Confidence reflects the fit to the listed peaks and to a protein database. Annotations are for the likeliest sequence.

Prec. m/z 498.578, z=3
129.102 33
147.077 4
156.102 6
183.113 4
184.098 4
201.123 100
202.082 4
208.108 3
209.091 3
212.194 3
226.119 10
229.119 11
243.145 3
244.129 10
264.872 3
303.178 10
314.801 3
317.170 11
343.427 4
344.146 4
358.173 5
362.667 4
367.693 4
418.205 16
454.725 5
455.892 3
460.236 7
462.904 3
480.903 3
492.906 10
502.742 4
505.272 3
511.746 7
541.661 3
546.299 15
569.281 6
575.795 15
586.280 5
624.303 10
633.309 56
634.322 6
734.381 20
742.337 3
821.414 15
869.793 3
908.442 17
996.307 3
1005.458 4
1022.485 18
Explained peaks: 147.077 is y1; 303.178 is y2; 418.205 is y3; 546.299 is y4; 317.170 is y5(2+); 734.381 is y6; 367.693 is y6(2+); 821.414 is y7; 908.442 is y8; 454.725 is y8(2+); 1022.485 is y9; 511.746 is y9(2+); 575.795 is y10(2+); 633.309 is y11(2+); 460.236 is y12(3+); 229.119 is b2; 344.146 is b3; 586.280 is b5; 1005.458 is y9-NH3; 502.742 is y9-H2O(2+); 624.303 is y11-H2O(2+); 742.337 is b7-H2O; 201.123 is a2; 492.906 is precursor-NH3(3+); 202.082 is internal NS; 243.145 is internal KN; 244.129 is internal DK; 358.173 is internal DKN
Ranked matches:
- DIDKNSSTSKDRQ: confident, 99%
Chemical formula: C58H100N20O26
Theoretical neutral mass: 1492.7118 Da
Backbone bonds with an ion: 12 of 12
Source protein: Zinc finger CCCH domain-containing protein 13-like (LOC113493248, A0A7E5VF55)
Residues: 482-494
Precursor neutral mass: 1492.712 Da

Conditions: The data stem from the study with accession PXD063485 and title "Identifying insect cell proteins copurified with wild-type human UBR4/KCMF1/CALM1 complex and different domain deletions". Source species: Trichoplusia ni. Experimental condition: strain: High Five cells; material: purified recombinant human UBR4/KCMF1/CALM1 complex with copurified insect proteins; extract: HisTrap affinity and size-exclusion purification. Peptides were generated by digestion with Asp-N. Spectra from Orbitrap Exploris 480, fragmentation method HCD.